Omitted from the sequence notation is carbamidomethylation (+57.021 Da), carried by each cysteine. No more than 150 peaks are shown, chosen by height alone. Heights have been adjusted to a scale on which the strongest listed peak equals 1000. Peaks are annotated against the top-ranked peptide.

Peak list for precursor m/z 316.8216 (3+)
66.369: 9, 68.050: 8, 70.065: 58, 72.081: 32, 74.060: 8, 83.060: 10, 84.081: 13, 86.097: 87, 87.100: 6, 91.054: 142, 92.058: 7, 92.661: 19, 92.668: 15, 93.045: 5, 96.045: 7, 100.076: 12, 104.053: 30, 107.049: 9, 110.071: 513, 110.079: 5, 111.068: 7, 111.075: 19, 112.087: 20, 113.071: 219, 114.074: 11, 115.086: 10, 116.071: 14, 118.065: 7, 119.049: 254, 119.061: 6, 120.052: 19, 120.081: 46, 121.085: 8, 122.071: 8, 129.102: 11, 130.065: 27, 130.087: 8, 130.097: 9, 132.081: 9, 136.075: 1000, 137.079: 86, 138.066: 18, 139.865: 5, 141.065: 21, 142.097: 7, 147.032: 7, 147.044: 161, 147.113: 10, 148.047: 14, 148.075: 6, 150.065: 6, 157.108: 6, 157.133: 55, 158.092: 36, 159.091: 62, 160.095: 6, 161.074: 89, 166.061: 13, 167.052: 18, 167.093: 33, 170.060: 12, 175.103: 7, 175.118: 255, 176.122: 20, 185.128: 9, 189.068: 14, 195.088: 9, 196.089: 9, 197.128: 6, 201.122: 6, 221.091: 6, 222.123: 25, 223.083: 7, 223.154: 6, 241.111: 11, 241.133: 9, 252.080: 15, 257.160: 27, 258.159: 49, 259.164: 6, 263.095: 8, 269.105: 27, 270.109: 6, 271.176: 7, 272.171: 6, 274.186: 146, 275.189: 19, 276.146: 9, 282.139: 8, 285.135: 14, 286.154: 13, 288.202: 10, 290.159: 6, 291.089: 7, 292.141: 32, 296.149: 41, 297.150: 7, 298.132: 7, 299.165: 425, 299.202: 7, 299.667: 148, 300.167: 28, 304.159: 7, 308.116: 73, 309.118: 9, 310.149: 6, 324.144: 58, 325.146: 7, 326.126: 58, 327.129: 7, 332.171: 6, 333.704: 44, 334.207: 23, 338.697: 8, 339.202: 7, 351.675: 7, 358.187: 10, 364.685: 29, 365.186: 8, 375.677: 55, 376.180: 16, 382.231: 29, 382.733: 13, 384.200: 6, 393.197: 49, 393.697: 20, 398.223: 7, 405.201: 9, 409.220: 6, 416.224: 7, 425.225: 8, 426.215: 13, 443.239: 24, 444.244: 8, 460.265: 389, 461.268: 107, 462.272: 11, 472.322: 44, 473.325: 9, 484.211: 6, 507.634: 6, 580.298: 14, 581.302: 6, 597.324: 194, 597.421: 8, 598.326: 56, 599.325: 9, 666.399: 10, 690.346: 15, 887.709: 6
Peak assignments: {"72.081": "immonium V", "104.053": "immonium M", "110.071": "immonium H", "111.075": "immonium H+i", "112.087": "immonium R-NH3", "136.075": "immonium Y", "137.079": "immonium Y+i", "157.108": "y1-H2O", "158.092": "y1-NH3", "159.091": "immonium W", "160.095": "immonium W+i", "161.074": "internal GM-CO", "175.118": "y1", "176.122": "y1+i", "189.068": "internal GM", "221.091": "b2", "222.123": "y3-NH3^2", "241.111": "internal MH-CO", "257.160": "y2-NH3", "258.159": "internal WV-CO", "259.164": "internal WV-CO+i", "269.105": "internal MH", "270.109": "internal MH+i", "274.186": "y2", "275.189": "y2+i", "286.154": "internal WV", "296.149": "internal HW-CO", "297.150": "internal HW-CO+i", "299.165": "y4^2", "299.667": "y4^2+i", "300.167": "y4^2+2i", "324.144": "internal HW", "325.146": "internal HW+i", "326.126": "internal GMH", "327.129": "internal GMH+i", "364.685": "y5^2", "365.186": "y5^2+i", "393.197": "y6^2", "393.697": "y6^2+i", "443.239": "y3-NH3", "444.244": "y3-NH3+i", "460.265": "y3", "461.268": "y3+i", "462.272": "y3+2i", "580.298": "y4-NH3", "581.302": "y4-NH3+i", "597.324": "y4", "598.326": "y4+i", "599.325": "y4+2i"}
Suggested sequence: YGMHWVR
Chance of being right: 99%
Molecular formula: C44H61N13O9S
Calculated monoisotopic mass: 947.4436 Da
Precursor error: -0.7 ppm
Matched intensity: 66%
Measured neutral mass: 947.443 Da
Stretches of unproven order: none

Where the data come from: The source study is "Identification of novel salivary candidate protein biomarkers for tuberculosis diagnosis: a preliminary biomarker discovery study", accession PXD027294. Sampled organism(s): Homo sapiens. Conditions of this sample: material: saliva. Proteins were proteolysed with trypsin. Fragmentation was carried out by HCD, with Q Exactive as the instrument.